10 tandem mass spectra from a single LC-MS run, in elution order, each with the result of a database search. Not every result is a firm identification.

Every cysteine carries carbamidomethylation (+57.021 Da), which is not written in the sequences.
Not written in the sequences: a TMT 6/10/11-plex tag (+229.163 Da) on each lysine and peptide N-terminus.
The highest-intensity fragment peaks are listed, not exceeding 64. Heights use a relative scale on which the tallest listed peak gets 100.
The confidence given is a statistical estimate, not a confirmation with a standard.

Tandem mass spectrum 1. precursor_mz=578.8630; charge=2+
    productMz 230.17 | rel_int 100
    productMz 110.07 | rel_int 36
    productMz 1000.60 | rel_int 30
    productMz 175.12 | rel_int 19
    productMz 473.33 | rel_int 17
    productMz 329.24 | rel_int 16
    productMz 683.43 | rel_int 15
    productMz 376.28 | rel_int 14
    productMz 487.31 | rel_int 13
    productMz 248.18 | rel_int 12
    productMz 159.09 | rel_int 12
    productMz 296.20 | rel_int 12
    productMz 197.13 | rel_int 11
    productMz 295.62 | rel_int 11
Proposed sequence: VSAPVVISR (85%)
Chemical formula: C49[13C]4H94N13[15N]O14
Precursor mass error: -5.5 ppm
Taxon: Danio rerio
What each peak is:
175.12,y1
230.17,tag ion
329.24,b1
487.31,b3
683.43,b5

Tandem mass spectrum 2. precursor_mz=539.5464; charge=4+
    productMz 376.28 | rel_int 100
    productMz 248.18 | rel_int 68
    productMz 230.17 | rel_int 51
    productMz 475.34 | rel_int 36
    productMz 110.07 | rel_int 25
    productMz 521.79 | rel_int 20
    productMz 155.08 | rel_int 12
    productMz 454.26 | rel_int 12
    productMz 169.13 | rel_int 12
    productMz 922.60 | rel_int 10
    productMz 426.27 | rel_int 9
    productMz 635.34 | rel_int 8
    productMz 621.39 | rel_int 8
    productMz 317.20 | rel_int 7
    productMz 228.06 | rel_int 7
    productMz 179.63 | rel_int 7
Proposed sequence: no confident match

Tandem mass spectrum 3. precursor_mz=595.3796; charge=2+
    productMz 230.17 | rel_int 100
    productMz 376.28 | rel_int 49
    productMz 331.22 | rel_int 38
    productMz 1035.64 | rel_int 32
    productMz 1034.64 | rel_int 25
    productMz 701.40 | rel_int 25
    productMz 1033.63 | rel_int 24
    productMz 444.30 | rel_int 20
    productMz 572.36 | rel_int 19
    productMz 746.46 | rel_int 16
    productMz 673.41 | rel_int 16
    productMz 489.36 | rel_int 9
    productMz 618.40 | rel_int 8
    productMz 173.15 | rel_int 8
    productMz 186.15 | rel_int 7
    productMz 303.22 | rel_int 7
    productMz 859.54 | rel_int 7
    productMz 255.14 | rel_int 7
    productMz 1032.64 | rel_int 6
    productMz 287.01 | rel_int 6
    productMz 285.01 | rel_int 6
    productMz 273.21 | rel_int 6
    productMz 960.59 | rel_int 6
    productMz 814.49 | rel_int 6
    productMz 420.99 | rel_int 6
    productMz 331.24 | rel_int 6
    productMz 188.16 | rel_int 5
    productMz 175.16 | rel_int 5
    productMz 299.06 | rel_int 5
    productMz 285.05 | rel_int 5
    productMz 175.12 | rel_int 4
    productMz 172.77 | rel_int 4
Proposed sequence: TLEAGLK (45%)
What each peak is:
230.17,tag ion
303.22,a1
331.22,b1
376.28,y1
444.30,b2
489.36,y2
673.41,a5
701.40,b5
746.46,y5
814.49,b6
859.54,y6

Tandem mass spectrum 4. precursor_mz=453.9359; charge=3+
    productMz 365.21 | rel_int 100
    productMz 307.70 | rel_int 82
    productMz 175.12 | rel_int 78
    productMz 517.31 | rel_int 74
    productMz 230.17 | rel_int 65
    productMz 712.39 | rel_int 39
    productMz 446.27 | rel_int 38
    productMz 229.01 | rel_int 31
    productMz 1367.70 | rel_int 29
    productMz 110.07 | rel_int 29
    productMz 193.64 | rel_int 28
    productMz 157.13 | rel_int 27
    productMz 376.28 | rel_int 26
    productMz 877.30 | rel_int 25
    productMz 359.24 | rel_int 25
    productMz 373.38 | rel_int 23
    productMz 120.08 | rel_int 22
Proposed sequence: unknown

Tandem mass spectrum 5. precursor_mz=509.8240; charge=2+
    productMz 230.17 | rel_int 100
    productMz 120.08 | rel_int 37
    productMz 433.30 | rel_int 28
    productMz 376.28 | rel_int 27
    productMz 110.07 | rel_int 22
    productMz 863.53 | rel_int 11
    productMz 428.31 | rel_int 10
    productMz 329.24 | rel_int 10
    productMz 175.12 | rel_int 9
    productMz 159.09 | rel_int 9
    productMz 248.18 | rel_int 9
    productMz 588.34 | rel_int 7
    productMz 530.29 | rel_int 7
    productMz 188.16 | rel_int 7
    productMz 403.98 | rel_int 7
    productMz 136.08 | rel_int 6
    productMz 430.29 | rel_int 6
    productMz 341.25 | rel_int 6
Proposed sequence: none found

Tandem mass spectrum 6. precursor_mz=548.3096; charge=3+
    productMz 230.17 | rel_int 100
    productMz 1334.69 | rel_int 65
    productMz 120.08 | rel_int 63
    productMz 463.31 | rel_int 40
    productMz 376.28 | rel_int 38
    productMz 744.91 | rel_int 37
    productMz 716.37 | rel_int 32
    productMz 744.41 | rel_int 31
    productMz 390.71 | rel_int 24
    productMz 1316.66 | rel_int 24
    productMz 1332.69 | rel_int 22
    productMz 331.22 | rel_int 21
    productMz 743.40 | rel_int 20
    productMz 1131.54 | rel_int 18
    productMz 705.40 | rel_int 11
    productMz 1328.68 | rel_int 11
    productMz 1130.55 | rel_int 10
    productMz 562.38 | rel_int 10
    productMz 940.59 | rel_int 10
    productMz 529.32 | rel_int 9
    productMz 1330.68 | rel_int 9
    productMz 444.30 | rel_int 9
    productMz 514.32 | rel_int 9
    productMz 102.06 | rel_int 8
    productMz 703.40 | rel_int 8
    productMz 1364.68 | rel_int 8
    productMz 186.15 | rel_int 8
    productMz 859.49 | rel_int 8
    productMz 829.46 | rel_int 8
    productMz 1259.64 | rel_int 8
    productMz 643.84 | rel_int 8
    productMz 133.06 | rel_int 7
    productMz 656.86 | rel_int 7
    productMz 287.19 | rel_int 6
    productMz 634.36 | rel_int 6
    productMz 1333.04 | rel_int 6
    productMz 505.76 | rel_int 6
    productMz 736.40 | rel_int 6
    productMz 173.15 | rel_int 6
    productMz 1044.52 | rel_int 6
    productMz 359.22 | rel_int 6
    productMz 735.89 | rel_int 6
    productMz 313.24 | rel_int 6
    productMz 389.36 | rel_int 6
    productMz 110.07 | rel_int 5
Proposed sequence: TQSLPSPSERRR (35%)
What each peak is:
102.06,E immonium
230.17,tag ion
331.22,b1
656.86,b10^2
703.40,y5

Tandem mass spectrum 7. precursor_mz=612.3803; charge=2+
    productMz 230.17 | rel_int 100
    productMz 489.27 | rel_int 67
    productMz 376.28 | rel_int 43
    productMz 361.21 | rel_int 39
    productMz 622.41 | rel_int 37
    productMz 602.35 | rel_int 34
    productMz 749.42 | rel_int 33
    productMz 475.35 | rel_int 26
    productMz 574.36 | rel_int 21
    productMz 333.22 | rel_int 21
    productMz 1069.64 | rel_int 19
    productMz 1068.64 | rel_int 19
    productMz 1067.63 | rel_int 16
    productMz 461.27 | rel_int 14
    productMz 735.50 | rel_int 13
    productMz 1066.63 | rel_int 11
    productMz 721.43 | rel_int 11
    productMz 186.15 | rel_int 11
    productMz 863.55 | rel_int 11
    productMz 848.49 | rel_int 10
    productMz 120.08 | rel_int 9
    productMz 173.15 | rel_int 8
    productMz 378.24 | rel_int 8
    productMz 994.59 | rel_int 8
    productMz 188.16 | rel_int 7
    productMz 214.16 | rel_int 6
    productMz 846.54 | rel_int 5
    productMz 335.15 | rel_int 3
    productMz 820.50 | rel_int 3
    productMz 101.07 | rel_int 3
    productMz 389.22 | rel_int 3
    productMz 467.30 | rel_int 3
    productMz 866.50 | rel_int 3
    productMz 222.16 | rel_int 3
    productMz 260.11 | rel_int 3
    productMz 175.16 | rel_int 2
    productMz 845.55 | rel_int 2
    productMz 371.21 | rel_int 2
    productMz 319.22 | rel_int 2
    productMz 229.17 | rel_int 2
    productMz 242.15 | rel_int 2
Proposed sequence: unidentified

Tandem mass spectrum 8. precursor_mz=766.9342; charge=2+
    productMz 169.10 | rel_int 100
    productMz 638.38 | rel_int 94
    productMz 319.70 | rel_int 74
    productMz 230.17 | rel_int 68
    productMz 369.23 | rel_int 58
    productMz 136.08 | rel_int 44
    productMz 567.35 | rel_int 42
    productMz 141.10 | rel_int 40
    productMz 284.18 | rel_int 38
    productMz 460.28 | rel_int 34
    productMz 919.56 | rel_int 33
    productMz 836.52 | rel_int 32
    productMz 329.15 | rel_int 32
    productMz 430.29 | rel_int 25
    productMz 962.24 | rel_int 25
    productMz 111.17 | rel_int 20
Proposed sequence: unassigned

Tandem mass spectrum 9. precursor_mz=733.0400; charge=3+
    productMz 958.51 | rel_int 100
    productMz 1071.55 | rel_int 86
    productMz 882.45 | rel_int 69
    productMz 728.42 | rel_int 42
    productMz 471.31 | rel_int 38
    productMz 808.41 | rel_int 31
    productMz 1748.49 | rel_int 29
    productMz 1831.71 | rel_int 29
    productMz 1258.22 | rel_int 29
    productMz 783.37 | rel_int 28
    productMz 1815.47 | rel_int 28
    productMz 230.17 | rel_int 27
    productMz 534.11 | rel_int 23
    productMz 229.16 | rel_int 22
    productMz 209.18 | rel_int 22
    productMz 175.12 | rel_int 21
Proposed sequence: unidentified

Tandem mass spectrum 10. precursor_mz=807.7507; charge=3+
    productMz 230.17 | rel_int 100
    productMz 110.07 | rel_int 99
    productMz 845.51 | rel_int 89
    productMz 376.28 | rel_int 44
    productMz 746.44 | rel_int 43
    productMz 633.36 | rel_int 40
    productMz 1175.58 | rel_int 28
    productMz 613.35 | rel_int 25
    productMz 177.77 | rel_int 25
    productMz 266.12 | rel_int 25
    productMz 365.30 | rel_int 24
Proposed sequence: FQQLVHQMTEVCWEK (90%)
Chemical formula: C103[13C]8H171N25[15N]2O29S2
Precursor mass error: -3.5 ppm
Taxon: Danio rerio
What each peak is:
110.07,H immonium
230.17,tag ion
266.12,internal-HQ
376.28,y1
633.36,b3
746.44,b4
845.51,b5

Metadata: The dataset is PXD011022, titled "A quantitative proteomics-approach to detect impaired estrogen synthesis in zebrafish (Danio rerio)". Sample: Danio rerio. Sample details: material: liver; time: 21 days exposure. The digesting enzyme was trypsin. Which instrument? Q Exactive.